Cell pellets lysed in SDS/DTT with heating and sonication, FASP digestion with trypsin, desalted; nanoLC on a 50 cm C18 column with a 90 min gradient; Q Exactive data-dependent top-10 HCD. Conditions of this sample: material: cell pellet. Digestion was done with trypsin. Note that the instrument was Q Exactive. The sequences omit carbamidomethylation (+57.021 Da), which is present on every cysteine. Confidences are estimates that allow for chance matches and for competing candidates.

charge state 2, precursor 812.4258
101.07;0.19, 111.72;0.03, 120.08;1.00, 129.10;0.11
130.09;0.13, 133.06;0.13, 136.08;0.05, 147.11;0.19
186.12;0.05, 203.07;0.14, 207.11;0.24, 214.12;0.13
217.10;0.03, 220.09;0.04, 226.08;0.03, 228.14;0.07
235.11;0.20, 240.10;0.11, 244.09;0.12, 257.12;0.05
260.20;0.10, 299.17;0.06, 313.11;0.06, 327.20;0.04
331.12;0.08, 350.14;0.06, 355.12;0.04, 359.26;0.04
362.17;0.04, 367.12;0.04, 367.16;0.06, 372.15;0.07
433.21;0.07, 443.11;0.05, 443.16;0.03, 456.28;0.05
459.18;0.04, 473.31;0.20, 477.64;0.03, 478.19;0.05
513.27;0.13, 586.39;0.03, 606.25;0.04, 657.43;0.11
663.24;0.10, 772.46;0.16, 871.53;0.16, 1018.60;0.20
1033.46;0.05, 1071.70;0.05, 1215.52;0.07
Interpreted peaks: y1 147.11, y2 260.20, y3 359.26, y4 473.31, y5 586.39, y6 657.43, y7 772.46, y8 871.53, y9 1018.60, b2 235.11, b3 350.14, b4 478.19, b5 606.25, y1-H2O 129.10, y1-NH3 130.09, y4-NH3 456.28, b2-H2O 217.10, a2 207.11, internal NV-CO 186.12, internal SD 203.07, internal NV 214.12, internal IN 228.14, internal DQ 244.09, internal QQ 257.12, internal AIN 299.17, internal SDQ-H2O 313.11, internal INV 327.20, internal SDQ 331.12, internal FVD 362.17, internal DQQ 372.15, internal FVDA 433.21, internal SDQQ 459.18, immonium Q 101.07, immonium F 120.08
Best candidate: FSDQQFVDAINVIK
How sure: 0.99
Chemical formula: C74H114N18O23 | Calculated monoisotopic mass: 1622.8304 Da | Explained intensity: 80% | Backbone bonds with an ion: 12 of 13 | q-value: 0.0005